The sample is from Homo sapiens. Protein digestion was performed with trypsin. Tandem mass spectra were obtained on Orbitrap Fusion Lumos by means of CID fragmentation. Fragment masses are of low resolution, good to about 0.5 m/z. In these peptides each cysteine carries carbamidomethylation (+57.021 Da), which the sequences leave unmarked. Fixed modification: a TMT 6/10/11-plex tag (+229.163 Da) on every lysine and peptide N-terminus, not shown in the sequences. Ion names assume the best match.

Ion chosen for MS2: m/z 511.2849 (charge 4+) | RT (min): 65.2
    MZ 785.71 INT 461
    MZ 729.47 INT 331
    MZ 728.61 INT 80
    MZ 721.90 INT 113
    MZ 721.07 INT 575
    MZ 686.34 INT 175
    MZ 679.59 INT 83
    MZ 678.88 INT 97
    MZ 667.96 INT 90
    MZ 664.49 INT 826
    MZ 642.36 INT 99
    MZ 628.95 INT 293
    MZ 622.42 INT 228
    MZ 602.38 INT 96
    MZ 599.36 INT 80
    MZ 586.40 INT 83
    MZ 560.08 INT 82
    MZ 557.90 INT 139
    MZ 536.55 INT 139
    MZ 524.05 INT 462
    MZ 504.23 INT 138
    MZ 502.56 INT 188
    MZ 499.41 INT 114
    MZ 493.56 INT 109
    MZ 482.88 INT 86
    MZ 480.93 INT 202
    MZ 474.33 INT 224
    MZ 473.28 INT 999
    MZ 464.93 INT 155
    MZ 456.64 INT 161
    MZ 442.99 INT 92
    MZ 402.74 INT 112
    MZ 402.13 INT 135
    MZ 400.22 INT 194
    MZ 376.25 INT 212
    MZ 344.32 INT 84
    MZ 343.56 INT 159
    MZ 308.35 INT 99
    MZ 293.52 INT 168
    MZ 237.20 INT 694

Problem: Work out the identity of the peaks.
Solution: {"y1": 376.25, "y2": 473.28, "y2++": 237.20, "y3": 602.38, "y7++": 493.56, "y8++": 557.90, "y9++": 622.42, "y10++": 678.88, "b4": 686.34, "b9++": 628.95, "b10++": 664.49, "b11++": 721.07, "b12++": 785.71, "y2 isotope": 474.33}

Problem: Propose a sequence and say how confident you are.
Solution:
1. QQEALEEQAALEPK - 0.99